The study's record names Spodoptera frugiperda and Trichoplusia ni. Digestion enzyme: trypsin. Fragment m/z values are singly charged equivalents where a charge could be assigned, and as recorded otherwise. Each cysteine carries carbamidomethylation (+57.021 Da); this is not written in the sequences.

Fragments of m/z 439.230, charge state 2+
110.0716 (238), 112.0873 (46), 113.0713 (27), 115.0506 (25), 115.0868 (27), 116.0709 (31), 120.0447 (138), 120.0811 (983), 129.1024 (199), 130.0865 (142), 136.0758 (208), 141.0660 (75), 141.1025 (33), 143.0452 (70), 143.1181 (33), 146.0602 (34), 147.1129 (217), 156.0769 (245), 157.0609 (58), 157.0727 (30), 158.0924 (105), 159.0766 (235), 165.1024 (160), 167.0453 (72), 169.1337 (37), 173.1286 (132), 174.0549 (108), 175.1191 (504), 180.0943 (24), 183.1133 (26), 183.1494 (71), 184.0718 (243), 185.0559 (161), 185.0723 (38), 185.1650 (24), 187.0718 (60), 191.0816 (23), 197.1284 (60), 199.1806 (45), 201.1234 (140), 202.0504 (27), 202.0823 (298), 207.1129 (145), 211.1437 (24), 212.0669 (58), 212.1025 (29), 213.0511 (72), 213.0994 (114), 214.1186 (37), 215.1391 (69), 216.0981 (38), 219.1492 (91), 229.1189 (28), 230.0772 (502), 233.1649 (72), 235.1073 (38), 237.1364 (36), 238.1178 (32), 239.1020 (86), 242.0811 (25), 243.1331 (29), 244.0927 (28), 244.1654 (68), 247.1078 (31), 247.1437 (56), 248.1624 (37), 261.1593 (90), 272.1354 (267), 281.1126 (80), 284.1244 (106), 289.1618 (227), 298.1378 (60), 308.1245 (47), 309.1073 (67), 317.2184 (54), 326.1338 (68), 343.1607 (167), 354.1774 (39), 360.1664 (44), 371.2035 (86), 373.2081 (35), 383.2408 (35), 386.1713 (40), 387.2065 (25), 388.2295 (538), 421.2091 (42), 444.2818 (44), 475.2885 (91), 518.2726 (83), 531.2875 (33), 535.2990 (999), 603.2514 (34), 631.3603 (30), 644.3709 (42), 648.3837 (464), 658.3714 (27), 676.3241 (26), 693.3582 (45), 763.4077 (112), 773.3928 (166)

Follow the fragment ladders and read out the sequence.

Neutral precursor mass: 876.445 Da, from m/z 439.230 at charge 2+.

y ladder (C-terminus first), start = water + proton (19.018):
y1 175.1191: +156.1013 = R
y2 289.1618: +114.0427 = N
y3 388.2295: +99.0677 = V
y4 535.2990: +147.0695 = F
y5 648.3837: +113.0847 = L/I
y6 763.4077: +115.0240 = D
Beyond the last y ion, up to the whole peptide (MH+): 114.05 = N

b series from the N-terminal end, starting value H+ (1.007):
b2 230.0772: +229.0699 = tentatively D + N, order unknown
b3 343.1607: +113.0835 = L/I

Calculated mass 876.445 Da; matched peptide NDLFVNR. These steps cannot tell L from I.

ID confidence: near certain, 99%
Labelled peaks:
immonium R-NH3 112.09
immonium F 120.08
y1-NH3 158.09
y1 175.12
DL-CO internal 201.12
a2 202.08
b2-H2O 212.07
b2-NH3 213.05
VN internal 214.12
FV-CO internal 219.15
DL internal 229.12
b2 230.08
LF-CO internal 233.16
FV internal 247.14
LF internal 261.16
y2-NH3 272.14
y2 289.16
b3-NH3 326.13
b3 343.16
y3-NH3 371.20
y3 388.23
y4-NH3 518.27
y4 535.30
y5-NH3 631.36
y5 648.38
y6 763.41